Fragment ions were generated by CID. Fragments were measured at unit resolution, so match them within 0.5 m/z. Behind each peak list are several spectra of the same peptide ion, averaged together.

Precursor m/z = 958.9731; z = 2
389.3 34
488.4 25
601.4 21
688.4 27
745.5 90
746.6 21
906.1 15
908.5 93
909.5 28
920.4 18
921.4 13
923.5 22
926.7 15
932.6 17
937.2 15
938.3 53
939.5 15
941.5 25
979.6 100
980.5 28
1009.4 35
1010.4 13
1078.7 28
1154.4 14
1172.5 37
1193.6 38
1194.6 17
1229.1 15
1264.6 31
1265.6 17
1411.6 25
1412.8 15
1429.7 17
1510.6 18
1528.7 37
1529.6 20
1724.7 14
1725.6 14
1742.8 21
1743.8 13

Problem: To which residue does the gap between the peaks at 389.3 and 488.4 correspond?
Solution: The distance between the peaks is 99.1, which fits the residue mass of valine (V), 99.1.

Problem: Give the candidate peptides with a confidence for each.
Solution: FDDQFADVAYGSLVTIR
Estimated confidence: almost certain, 99%

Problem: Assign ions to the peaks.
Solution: 389.3: y(3) | 488.4: y(4) | 601.4: y(5) | 688.4: y(6) | 745.5: y(7) | 746.6: y(7) iso1 | 908.5: y(8) | 909.5: y(8) iso1 | 920.4: b(8)-H2O | 938.3: b(8) | 979.6: y(9) | 980.5: y(9) iso1 | 1009.4: b(9) | 1010.4: b(9) iso1 | 1078.7: y(10) | 1154.4: b(10)-H2O | 1172.5: b(10) | 1193.6: y(11) | 1194.6: y(11) iso1 | 1264.6: y(12) | 1265.6: y(12) iso1 | 1411.6: b(13)-H2O or y(13) | 1429.7: b(13) | 1510.6: b(14)-H2O | 1528.7: b(14) | 1529.6: b(14) iso1 | 1742.8: b(16) | 1743.8: b(16) iso1

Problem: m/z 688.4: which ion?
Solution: That peak, m/z 688.4, is y(6): the last 6 residues (SLVTIR), charge 1+.